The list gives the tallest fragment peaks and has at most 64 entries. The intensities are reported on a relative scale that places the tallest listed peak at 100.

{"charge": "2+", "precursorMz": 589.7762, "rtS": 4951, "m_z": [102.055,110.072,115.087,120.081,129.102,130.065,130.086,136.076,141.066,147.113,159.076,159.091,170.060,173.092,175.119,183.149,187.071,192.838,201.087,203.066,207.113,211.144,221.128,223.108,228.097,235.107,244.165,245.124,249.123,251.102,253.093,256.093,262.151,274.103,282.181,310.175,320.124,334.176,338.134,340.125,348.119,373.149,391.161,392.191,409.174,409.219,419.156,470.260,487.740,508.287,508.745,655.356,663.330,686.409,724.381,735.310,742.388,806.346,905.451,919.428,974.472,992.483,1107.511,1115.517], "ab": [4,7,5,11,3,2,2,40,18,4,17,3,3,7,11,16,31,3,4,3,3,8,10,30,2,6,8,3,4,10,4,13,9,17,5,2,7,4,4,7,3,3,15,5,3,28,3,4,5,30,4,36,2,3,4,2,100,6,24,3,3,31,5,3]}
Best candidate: ADSYSFVFSR
Confidence: 99%
Modified residues: none
Formula: C54H75N13O17
Precursor error: -2.2 ppm
From protein: Retinol-binding protein 4 (RBP4, P02753)
Location: 148-157
Neutral mass: 1177.538 Da
Stretches of unproven order: none
Explained peaks: [(120.081, "immonium F"), (136.076, "immonium Y"), (159.076, "a2"), (175.119, "y1"), (187.071, "b2"), (203.066, "internal DS"), (207.113, "internal SF-CO"), (223.108, "internal SY-CO"), (235.107, "internal SF"), (245.124, "y2-NH3"), (251.102, "internal SY"), (256.093, "b3-H2O"), (262.151, "y2"), (274.103, "b3"), (320.124, "internal SYS-H2O"), (334.176, "internal SFV"), (338.134, "internal SYS"), (392.191, "y3-NH3"), (409.219, "y3"), (419.156, "b4-H2O"), (487.740, "y8-H2O++"), (508.287, "y4"), (655.356, "y5"), (724.381, "y6-H2O"), (742.388, "y6"), (905.451, "y7"), (974.472, "y8-H2O"), (992.483, "y8"), (1107.511, "y9")]

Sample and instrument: Species sampled: Homo sapiens. Experimental condition: extract: depleted plasma, basic reversed-phase peptide fraction; fraction: 2. Fragmentation technique: HCD.